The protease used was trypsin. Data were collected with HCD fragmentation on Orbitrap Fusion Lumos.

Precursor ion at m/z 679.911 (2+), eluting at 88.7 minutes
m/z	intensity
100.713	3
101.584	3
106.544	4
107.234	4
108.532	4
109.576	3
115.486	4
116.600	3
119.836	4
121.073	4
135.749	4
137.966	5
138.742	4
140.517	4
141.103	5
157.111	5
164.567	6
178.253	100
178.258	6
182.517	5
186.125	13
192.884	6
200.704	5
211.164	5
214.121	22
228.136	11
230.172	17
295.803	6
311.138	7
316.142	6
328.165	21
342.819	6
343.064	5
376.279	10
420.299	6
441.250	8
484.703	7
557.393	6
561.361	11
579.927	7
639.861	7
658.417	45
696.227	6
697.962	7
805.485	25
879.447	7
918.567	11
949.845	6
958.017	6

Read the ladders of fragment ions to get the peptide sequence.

From precursor m/z 679.911 and charge 2+, the neutral mass comes to 1357.807 Da.

In the y series, reading runs from the C-terminus and begins at water plus a proton (19.018):
y1 376.279: +357.261 = K(+229.16)
y3 561.361: +185.082 = a gap that fits A + N, or G + Q (order open)
y4 658.417: +97.056 = P
y5 805.485: +147.068 = F
y6 918.567: +113.082 = L/I
From the end of the y ladder to the whole peptide (MH+): 440.25 = a stretch that the mass alone does not identify

The b-ion series, read from the N-terminus, with a start of 1.007 (one proton):
b2 214.121: +213.114 = a gap that fits G + R, or N + V (order open)
b3 328.165: +114.044 = N
b4 441.250: +113.085 = L/I

Sequence with mass gaps: [213.114 Da]NLLFP[185.082 Da]K[+229.1629]. L = Leu or Ile.

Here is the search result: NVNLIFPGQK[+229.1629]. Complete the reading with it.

213.114 Da is NV, whose residues add up to 213.111.
185.082 Da is GQ, whose residues add up to 185.080.
Peptide mass: 1357.792 Da (calculated).

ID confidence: confident
Peak assignments: 186.125: a2, 214.121: b2, 230.172: whole tag, 311.138: b3-NH3, 328.165: b3, 376.279: y1, 441.250: b4, 561.361: y3, 658.417: y4, 805.485: y5, 918.567: y6